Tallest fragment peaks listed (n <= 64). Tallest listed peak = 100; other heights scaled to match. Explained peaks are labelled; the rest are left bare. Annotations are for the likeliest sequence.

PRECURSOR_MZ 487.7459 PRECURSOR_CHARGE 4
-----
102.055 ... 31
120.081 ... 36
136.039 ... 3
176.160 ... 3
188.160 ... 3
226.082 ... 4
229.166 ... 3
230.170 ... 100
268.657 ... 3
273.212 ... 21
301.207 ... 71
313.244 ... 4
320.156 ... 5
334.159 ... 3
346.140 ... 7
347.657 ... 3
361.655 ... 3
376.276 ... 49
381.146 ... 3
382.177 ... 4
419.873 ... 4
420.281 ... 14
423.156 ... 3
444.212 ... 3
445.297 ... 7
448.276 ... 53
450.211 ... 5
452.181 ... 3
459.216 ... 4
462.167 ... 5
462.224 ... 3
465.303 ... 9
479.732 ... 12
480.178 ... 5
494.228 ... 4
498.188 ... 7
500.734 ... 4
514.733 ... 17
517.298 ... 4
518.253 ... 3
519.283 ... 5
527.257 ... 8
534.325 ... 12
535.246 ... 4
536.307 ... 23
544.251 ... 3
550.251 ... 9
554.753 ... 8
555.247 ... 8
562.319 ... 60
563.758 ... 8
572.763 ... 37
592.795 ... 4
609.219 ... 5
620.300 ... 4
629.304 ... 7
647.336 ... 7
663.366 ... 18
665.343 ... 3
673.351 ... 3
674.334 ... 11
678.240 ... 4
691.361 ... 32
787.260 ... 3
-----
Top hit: not identified
Observed mass: 1946.954 Da

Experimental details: In terms of species, the sample is from Mus musculus. Recorded for this sample: strain: C57BL/6 background; material: tibialis anterior muscle; health: mixed: healthy and Duchenne muscular dystrophy models; time: 80 weeks of age; multiplexed genotypes: wild type, mdx, mdx52 (3 mice each); fraction: IEF fraction 33. The proteins underwent trypsin digestion. The peptide ions were fragmented by HCD; the mass spectrometer was Q Exactive.